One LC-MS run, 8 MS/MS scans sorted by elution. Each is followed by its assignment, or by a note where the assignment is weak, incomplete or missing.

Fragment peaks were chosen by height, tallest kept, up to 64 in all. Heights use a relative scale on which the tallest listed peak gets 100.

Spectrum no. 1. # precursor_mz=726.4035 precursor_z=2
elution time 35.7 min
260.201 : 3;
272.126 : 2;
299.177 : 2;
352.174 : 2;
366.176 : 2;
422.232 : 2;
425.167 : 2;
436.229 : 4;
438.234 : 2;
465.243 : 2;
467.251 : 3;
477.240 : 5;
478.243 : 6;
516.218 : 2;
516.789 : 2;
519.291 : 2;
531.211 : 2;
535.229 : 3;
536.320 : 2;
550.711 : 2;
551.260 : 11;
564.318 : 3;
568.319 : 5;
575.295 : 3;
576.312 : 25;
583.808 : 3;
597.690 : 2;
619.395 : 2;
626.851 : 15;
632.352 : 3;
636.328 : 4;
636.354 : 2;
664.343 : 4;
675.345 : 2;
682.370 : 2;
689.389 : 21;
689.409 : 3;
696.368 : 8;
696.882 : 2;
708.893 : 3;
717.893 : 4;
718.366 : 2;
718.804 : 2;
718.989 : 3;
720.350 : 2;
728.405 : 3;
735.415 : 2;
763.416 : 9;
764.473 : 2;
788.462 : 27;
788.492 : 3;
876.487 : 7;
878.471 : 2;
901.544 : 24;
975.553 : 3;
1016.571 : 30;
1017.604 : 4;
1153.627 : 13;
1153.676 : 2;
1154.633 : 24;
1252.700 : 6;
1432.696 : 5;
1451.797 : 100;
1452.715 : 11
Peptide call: AQVHDIVLVGGSTR
Certainty: very high
Molecular formula: C62H106N20O20
Monoisotopic mass: 1450.7892 Da
Mass error: +2.2 ppm
Order not shown by the fragments: A1-Q2, G11-R14
What each peak is: 477.240 is y5, 576.312 is y6, 689.389 is y7, 788.462 is y8, 901.544 is y9, 1016.571 is y10, 1153.627 is y11, 1252.700 is y12, 626.851 is y12++, 299.177 is b3, 436.229 is b4, 551.260 is b5, 664.343 is b6, 763.416 is b7, 876.487 is b8, 975.553 is b9, 516.789 is b10++, 568.319 is y11-H2O++, 682.370 is y13-NH3++, 735.415 is a7, 717.893 is prec-NH3++, 1451.797 is prec, 366.176 is int. HDI, 465.243 is int. VHDI

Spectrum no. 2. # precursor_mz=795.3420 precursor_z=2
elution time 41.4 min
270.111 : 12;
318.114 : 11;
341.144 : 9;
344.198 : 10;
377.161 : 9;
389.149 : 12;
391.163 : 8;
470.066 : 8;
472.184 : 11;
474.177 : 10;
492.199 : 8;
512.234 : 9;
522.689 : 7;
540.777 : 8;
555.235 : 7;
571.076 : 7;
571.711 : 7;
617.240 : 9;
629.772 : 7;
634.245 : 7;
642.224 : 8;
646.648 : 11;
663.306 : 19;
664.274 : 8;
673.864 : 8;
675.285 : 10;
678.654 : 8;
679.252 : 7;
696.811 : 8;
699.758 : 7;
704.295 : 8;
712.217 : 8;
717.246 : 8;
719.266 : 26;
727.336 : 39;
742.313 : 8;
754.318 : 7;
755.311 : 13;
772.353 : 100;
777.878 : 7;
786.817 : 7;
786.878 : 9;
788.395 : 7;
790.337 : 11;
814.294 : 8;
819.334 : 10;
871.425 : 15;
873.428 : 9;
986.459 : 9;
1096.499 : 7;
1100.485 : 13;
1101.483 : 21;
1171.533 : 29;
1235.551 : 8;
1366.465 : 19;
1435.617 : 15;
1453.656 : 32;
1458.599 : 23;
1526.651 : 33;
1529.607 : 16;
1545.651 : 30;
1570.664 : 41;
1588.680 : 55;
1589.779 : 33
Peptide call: MDATANDVPYDSYK
Certainty: very high
Molecular formula: C68H100N16O26S
Monoisotopic mass: 1588.6715 Da
Mass error: -1.3 ppm
From protein: Protein disulfide-isomerase (PDIA4, A0A674BAK3)
Order not shown by the fragments: M1-A3, D11-K14
What each peak is: 512.234 is y4, 675.285 is y5, 772.353 is y6, 871.425 is y7, 986.459 is y8, 1100.485 is y9, 1171.533 is y10, 318.114 is b3, 719.266 is b7, 755.311 is y6-NH3, 663.306 is y12-H2O++, 472.184 is b5-H2O, 786.817 is prec-NH3++

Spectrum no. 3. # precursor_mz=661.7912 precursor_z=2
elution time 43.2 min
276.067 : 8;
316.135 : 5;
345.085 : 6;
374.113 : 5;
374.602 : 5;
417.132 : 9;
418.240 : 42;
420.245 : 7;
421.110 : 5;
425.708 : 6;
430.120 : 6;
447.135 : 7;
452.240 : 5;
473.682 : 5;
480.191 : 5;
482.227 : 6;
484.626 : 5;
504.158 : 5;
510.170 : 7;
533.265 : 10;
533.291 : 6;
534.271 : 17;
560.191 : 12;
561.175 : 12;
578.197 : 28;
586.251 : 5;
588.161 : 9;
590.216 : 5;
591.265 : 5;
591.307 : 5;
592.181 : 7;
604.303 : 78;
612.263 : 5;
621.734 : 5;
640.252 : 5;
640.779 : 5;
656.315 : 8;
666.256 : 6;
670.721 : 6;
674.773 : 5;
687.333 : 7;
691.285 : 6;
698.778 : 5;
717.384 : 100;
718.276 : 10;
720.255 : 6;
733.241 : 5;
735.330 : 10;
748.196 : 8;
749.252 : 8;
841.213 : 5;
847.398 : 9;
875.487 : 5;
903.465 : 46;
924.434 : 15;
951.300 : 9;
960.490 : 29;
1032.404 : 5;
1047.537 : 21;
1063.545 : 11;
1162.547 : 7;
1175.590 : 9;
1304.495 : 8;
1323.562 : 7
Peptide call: C(+57.02)DSGWLADGSVR
Certainty: very high
Molecular formula: C54H83N17O20S
Monoisotopic mass: 1321.5721 Da
Mass error: -3.2 ppm
Order not shown by the fragments: G9-R12
What each peak is: 418.240 is y4, 533.265 is y5, 604.303 is y6, 717.384 is y7, 903.465 is y8, 452.240 is y8++, 960.490 is y9, 1047.537 is y10, 1162.547 is y11, 276.067 is b2, 345.085 is b3-H2O

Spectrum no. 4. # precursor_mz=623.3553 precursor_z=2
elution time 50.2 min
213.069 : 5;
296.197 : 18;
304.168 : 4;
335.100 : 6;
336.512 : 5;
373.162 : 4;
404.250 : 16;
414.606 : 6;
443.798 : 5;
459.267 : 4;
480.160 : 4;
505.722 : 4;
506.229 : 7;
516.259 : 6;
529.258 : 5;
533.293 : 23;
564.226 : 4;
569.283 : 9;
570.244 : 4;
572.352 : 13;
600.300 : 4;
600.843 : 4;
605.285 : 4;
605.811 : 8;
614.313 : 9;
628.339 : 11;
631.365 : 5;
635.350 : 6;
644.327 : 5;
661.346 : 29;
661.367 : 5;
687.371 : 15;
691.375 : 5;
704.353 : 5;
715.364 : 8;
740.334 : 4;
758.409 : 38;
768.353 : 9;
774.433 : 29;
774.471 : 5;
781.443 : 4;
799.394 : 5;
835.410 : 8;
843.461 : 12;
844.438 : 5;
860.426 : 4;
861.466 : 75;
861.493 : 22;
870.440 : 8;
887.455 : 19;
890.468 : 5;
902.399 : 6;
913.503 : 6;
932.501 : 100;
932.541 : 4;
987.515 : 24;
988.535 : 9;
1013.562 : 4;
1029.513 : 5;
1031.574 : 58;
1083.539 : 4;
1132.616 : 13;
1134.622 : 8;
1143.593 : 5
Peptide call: LTVASLQESGLK
Certainty: very high
Molecular formula: C54H96N14O19
Monoisotopic mass: 1244.6976 Da
Mass error: -1.3 ppm
Order not shown by the fragments: S9-K12
What each peak is: 404.250 is y4, 533.293 is y5, 661.346 is y6, 774.433 is y7, 861.466 is y8, 932.501 is y9, 1031.574 is y10, 1132.616 is y11, 516.259 is y5-NH3, 644.327 is y6-NH3, 843.461 is y8-H2O, 844.438 is y8-NH3, 1013.562 is y10-H2O, 296.197 is b3-H2O

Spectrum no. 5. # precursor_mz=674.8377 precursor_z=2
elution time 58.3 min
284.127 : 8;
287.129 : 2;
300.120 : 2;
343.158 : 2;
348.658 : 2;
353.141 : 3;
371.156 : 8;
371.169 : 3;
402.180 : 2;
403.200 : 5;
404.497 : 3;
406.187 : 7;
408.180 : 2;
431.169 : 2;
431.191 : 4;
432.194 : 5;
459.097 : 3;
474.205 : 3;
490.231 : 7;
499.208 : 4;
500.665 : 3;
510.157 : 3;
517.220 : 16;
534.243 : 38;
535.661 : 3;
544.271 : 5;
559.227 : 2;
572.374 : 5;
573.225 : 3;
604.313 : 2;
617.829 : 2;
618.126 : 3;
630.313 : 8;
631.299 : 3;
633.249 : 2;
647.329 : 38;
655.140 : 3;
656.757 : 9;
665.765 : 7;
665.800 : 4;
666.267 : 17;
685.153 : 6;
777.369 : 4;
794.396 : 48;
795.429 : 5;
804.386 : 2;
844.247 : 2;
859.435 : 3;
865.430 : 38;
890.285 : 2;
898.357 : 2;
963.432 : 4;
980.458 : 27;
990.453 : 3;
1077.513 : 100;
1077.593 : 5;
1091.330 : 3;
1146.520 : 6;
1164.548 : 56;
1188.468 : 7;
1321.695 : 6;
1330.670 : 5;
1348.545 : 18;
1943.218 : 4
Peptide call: AISPDAFIQAC(+57.02)R
Certainty: very high
Molecular formula: C58H93N17O18S
Monoisotopic mass: 1347.6605 Da
Mass error: +0.2 ppm
Order not shown by the fragments: A1-I2, A10-R12
What each peak is: 406.187 is y3, 534.243 is y4, 647.329 is y5, 794.396 is y6, 865.430 is y7, 980.458 is y8, 1077.513 is y9, 1164.548 is y10, 517.220 is y4-NH3, 777.369 is y6-NH3, 963.432 is y8-NH3, 1146.520 is y10-H2O, 300.120 is int. SPD, 371.156 is int. SPDA, 431.191 is int. PDAF

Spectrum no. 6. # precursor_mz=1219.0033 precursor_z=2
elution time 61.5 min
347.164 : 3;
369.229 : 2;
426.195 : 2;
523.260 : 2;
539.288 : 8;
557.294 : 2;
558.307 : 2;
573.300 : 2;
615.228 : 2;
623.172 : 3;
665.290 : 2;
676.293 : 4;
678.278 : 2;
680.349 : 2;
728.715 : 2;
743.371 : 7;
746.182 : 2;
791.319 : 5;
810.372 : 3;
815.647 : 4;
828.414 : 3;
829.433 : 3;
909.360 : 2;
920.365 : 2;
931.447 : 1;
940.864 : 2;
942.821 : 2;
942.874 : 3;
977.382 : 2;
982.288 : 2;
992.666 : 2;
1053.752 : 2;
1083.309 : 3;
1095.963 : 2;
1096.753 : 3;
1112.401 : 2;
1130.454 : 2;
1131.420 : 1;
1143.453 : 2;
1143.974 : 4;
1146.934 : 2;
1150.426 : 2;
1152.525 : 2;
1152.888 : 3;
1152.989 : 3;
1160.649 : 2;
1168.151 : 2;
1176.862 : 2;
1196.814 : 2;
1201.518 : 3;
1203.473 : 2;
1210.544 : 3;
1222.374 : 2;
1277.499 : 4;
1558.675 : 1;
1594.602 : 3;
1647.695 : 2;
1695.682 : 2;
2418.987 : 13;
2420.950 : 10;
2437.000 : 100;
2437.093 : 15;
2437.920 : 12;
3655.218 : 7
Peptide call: DNLTLWTSDNQGDGEDAEEGRD
Certainty: high
Molecular formula: C97H145N29O45
Monoisotopic mass: 2435.9949 Da
Mass error: -1.2 ppm
Order not shown by the fragments: D1-L5, T7-S8, D9-N10, Q11-D13, A17-E19, G20-D22
What each peak is: 347.164 is y3, 676.293 is y6, 791.319 is y7, 920.365 is y8, 977.382 is y9, 1277.499 is y12, 940.864 is y17++, 557.294 is b5, 743.371 is b6, 931.447 is b8, 1131.420 is y11-H2O, 1095.963 is y20-NH3++, 1152.989 is y21-NH3++, 426.195 is b4-H2O, 539.288 is b5-H2O, 1143.974 is b21-NH3++, 2437.000 is prec

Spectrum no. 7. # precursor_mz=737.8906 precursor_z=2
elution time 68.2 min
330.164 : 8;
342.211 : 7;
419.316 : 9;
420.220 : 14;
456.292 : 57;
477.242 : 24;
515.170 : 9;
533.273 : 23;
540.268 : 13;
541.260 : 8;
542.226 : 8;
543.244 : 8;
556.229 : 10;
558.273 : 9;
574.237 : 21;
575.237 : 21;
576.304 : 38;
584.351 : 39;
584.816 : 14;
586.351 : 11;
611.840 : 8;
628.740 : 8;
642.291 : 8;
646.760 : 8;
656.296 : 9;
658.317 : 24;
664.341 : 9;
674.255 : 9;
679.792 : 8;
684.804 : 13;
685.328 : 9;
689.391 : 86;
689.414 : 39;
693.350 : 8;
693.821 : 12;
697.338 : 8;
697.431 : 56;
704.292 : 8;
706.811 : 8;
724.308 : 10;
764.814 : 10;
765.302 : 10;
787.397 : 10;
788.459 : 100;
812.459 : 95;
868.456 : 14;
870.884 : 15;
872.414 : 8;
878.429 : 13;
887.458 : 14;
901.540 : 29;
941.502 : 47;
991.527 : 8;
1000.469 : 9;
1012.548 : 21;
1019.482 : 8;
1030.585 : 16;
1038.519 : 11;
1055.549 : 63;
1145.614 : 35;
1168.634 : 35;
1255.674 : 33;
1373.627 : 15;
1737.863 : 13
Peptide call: TDIDEIVLVGGSTR
Certainty: very high
Molecular formula: C62H107N17O24
Monoisotopic mass: 1473.7675 Da
Mass error: -0.6 ppm
Order not shown by the fragments: T1-I3, G11-R14
What each peak is: 420.220 is y4, 477.242 is y5, 576.304 is y6, 689.391 is y7, 788.459 is y8, 901.540 is y9, 1030.585 is y10, 1145.614 is y11, 330.164 is b3, 574.237 is b5, 1055.549 is b10, 556.229 is b5-H2O

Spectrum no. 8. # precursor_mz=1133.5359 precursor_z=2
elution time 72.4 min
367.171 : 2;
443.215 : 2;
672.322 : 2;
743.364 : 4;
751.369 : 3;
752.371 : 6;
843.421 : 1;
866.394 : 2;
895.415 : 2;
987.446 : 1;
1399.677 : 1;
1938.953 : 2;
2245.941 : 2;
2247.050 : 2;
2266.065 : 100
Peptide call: (-17.03)-QTDIPETVHLSDSINDEEIK
Certainty: low
What each peak is: 1399.677 is y12, 1938.953 is y17, 843.421 is y7-NH3, 987.446 is b9-NH3, 751.369 is b14-H2O++, 866.394 is b16-NH3++, 2266.065 is prec

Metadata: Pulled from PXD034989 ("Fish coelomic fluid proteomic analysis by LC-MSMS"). enzyme=trypsin. The instrument was timsTOF Pro.